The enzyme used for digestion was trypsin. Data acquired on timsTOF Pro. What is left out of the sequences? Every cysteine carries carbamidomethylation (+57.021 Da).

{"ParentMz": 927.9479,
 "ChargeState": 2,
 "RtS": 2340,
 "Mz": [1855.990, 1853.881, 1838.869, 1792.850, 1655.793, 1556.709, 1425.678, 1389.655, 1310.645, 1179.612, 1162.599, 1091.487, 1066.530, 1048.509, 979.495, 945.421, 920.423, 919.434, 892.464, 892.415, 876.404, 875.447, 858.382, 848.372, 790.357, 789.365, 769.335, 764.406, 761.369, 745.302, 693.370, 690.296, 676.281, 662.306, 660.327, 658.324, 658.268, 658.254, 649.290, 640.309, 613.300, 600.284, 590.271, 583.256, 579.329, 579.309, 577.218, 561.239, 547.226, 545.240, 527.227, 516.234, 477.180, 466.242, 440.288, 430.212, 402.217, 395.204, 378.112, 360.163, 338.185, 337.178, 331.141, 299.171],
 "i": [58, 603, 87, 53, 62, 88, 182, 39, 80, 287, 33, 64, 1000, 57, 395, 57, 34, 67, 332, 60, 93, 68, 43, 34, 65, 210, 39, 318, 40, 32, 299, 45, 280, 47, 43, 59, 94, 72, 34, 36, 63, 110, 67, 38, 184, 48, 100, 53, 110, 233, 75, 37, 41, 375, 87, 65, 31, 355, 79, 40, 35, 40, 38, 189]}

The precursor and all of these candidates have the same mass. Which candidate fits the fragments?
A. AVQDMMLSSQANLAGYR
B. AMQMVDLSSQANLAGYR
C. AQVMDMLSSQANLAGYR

Answer C: AQVMDMLSSQANLAGYR. Matched b and y ions by option: 20 for A, 17 for B and 22 for C.

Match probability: 99%
Interpreted peaks: y2 at 338.19, y3 at 395.20, y4 at 466.24, y5 at 579.33, y6 at 693.37, y7 at 764.41, y8 at 892.46, y9 at 979.50, y10 at 1066.53, y11 at 1179.61, y12 at 1310.65, y13 at 1425.68, y14 at 1556.71, y15 at 1655.79, b3 at 299.17, b4 at 430.21, b5 at 545.24, b6 at 676.28, b7 at 789.37, b8 at 876.40, b10 at 1091.49, b13 at 1389.66, y8-NH3 at 875.45, y10-H2O at 1048.51, b5-H2O at 527.23, b6-H2O at 658.27, b8-H2O at 858.38, b9-H2O at 945.42, a4 at 402.22, a7 at 761.37, parent-NH3^2 at 919.43